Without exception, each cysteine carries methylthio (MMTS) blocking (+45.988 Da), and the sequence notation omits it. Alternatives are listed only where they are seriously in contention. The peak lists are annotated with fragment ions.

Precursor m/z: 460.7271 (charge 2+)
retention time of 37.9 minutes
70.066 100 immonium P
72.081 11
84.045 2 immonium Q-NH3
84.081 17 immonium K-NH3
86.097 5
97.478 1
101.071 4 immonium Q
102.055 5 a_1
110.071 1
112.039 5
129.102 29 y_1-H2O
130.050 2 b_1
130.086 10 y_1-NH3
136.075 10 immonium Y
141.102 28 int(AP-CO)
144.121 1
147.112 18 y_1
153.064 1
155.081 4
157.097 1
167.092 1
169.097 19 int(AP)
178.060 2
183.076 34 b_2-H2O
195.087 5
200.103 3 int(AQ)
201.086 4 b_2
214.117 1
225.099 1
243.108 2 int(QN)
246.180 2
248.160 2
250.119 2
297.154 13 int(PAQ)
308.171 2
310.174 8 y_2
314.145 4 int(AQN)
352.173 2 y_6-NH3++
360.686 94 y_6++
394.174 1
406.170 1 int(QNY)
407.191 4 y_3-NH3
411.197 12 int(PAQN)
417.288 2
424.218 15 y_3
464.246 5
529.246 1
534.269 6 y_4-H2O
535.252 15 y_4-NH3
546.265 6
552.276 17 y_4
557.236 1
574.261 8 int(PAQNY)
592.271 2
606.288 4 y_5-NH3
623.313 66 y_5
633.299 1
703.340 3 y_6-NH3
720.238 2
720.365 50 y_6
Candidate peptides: {"[Acetyl]-SAPAQNYK": "99%"}
Mass error: -0.3 ppm
Explained intensity: 90%
Backbone bonds with an ion: 7 of 7
Source protein: Adenosylhomocysteinase (SAH1, P39954)
Location: 2-9
Protein's organism: Saccharomyces cerevisiae
Residues the ladder does not order: none

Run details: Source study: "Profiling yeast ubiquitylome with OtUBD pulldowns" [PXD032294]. The sample was prepared from Saccharomyces cerevisiae. Recorded for this sample: material: whole cell lysate, affinity pulldown eluate; medium: YPD; time: mid-exponential phase. Enzymatic digestion was performed using trypsin. Note that the instrument was Q Exactive.